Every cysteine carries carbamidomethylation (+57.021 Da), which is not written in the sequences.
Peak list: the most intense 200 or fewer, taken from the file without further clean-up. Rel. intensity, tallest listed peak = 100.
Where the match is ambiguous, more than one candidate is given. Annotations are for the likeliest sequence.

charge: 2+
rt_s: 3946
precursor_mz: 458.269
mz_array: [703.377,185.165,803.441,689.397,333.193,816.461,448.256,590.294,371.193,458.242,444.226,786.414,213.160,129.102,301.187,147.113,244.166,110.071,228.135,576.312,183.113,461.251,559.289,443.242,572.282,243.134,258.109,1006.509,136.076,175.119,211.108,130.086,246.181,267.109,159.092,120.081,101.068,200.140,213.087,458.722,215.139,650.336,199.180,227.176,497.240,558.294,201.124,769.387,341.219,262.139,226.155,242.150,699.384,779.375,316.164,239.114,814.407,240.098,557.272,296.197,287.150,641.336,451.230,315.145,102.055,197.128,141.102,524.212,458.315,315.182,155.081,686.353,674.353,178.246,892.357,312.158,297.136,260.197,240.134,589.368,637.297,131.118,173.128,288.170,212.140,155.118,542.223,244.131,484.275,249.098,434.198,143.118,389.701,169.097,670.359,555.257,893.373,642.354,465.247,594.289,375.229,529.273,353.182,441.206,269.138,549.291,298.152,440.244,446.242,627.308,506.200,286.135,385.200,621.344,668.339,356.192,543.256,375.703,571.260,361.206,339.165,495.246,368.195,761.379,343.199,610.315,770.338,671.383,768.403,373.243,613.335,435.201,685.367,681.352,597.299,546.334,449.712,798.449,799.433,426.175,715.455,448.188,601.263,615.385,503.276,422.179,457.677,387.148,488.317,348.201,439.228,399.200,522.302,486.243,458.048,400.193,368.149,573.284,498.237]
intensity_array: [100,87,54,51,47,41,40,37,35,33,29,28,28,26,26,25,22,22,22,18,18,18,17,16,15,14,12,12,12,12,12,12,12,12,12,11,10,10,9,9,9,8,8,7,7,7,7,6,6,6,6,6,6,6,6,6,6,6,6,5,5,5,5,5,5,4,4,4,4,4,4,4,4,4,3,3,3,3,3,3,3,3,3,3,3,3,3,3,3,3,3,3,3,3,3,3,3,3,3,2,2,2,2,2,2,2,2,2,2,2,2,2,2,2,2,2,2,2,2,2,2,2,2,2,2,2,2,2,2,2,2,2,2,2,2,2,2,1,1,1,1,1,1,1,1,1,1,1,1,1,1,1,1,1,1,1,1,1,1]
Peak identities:
  147.113 y1
  333.193 y2
  461.251 y3
  590.294 y4
  703.377 y5
  816.461 y6
  213.160 b2
  129.102 y1-H2O
  130.086 y1-NH3
  315.182 y2-H2O
  316.164 y2-NH3
  443.242 y3-H2O
  444.226 y3-NH3
  572.282 y4-H2O
  685.367 y5-H2O
  686.353 y5-NH3
  798.449 y6-H2O
  799.433 y6-NH3
  185.165 a2
  353.182 int(LEQ-H2O)
  371.193 int(LEQ)
  484.275 int(LLEQ)
  557.272 int(LEQW)
  102.055 imm E
  159.092 imm W
  573.284 y4-H2O M+1
Possible peptides: {"VLLEQWK": "99%"}
Molecular formula: C44H70N10O11
Bond coverage: 6 of 6
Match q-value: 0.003
From protein: Phosphodiesterase (g.31097, A0A1B6GPX3)
Location: 766-772
Likely co-fragmented peptide: LNLQFGPK (2+), giving b2 228.135, y2 244.166, y3 301.187, b3 341.219, y4 448.256, y5 576.312, y6 689.397, y7 803.441

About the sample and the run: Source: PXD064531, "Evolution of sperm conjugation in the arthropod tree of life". The study traces how sperm conjugation evolved across arthropods and uses comparative proteomics of spermatostyles (sperm conjugate structures) from true bugs to test for molecular convergence with beetles. Spermatostyles pooled from several males were prepared in two replicate samples per species, each split into four gel slices. Sample conditions: organism: Cuerna striata; material: spermatostyles (pooled from several males); extract: SDS-PAGE gel slice, in-gel tryptic digest; fraction: gel slice 3. Enzyme: trypsin. These spectra were measured on Orbitrap Fusion Lumos.